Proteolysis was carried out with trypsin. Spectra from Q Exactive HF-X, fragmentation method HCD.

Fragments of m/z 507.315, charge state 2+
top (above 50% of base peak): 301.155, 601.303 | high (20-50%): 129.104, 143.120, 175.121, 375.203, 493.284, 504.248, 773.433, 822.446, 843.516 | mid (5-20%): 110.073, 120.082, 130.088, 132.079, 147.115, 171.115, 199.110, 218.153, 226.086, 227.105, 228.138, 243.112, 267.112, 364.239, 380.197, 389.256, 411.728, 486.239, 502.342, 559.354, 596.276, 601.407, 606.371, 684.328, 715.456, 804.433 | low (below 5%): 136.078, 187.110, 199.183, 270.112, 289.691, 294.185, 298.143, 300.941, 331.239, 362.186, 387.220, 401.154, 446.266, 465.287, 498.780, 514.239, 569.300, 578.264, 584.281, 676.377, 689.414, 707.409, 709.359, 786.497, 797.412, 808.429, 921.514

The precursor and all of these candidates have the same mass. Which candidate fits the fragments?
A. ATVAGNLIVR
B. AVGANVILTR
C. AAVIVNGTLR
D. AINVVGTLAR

B. How many b and y ions does each candidate match? 1 for A, 9 for B, 3 for C and 2 for D.

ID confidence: 99%
Annotation: [(175.121, "y1"), (389.256, "y3"), (502.342, "y4"), (601.407, "y5"), (715.456, "y6"), (786.497, "y7"), (843.516, "y8"), (171.115, "b2"), (228.138, "b3"), (143.120, "a2")]
Probable second peptide in the scan: LLHELTDVPEAER (3+), giving b3 364.239, y3 375.203, b4 493.284, y4 504.248, y5 601.303, b5 606.371, b7 822.446, b8 921.514